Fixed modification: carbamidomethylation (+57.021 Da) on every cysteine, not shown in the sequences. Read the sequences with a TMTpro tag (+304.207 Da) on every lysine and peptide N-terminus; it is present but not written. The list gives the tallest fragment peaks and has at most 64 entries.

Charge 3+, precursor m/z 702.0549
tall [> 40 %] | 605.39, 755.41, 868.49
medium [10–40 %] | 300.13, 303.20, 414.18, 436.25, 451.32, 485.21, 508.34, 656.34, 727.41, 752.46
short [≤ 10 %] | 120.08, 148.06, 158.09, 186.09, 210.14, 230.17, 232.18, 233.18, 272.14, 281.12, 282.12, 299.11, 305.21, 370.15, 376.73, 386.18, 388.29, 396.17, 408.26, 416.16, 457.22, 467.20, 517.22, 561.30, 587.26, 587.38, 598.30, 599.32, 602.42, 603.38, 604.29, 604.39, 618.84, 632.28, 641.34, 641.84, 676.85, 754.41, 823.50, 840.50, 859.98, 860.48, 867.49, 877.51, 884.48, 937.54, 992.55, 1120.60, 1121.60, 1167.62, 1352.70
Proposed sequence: MYGVLPW[Oxidation]NAFPGK
How sure: 0.40
Alternatives: MYGVLP[Oxidation]WNAFPGK (prob. 0.35)
Too few site-determining ions to place the modification firmly.
Measured neutral mass: 2103.143 Da
Ion assignments (first sequence):
451.32 → y1
508.34 → y2
605.39 → y3
303.20 → y3++
752.46 → y4
376.73 → y4++
823.50 → y5
937.54 → y6
618.84 → y8++
436.25 → b1
599.32 → b2
656.34 → b3
755.41 → b4
868.49 → b5
1167.62 → b7
1352.70 → b9
587.38 → y3-H2O
408.26 → a1
727.41 → a4
840.50 → a5
158.09 → int. NA-CO
186.09 → int. NA
272.14 → int. PW[Oxidation]-CO
300.13 → int. PW[Oxidation]
414.18 → int. PW[Oxidation]N
485.21 → int. PW[Oxidation]NA
632.28 → int. PW[Oxidation]NAF
120.08 → F immonium
305.21 → tag ion

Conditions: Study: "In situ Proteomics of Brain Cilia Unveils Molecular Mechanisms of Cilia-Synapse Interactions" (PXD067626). Sampled organism(s): Mus musculus. Experimental condition: extract: streptavidin-enriched biotinylated proteins; fraction: fraction 11. Proteins were cut into peptides with trypsin. Fragmentation technique: HCD.